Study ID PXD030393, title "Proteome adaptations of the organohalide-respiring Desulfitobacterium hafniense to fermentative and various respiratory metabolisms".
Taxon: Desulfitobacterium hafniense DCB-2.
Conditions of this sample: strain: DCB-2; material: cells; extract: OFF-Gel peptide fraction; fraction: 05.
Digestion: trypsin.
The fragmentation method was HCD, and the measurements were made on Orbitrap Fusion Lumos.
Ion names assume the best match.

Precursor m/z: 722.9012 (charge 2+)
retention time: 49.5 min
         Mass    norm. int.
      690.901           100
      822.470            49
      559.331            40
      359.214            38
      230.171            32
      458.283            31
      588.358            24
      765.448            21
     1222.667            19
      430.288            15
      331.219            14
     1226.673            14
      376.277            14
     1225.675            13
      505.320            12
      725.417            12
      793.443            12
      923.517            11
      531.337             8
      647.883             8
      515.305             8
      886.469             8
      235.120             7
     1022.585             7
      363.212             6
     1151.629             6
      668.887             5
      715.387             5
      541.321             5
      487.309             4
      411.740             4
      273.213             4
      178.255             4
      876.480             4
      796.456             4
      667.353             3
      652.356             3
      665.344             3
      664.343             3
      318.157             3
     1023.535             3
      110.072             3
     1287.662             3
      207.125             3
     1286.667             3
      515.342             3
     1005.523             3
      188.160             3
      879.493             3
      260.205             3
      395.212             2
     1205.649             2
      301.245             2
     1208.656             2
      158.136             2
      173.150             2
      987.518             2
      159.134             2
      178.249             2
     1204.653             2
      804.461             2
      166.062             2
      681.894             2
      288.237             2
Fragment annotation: 690.90 prec-CH4SO^2, 822.47 y5-CH4SO, 559.33 b3, 359.21 b1, 230.17 intact tag, 458.28 b2, 588.36 y3-CH4SO, 765.45 a5, 430.29 a2, 331.22 a1, 376.28 y1, 505.32 y2, 725.42 y4-CH4SO, 793.44 b5, 923.52 y6-CH4SO, 531.34 a3, 886.47 y5, 1022.59 y7-CH4SO, 363.21 y4-CH4SO^2, 541.32 b3-H2O, 487.31 y2-H2O, 876.48 b6-CH4SO, 652.36 y3, 110.07 H immonium, 1005.52 b7-CH4SO, 395.21 y4^2, 987.52 y6
Assignment: [+229.1629]-EVTPHM[+15.9949]EK[+229.1629]
Confidence: 0.99
Mods: a TMT 6/10/11-plex tag on the N-terminus, oxidation on M6 and a TMT 6/10/11-plex tag on K8; Mass error: +5.6 ppm; Share of listed intensity explained: 75%; Backbone bonds with an ion: 7 of 7; Species: Desulfitobacterium hafniense; Observed mass: 1443.788 Da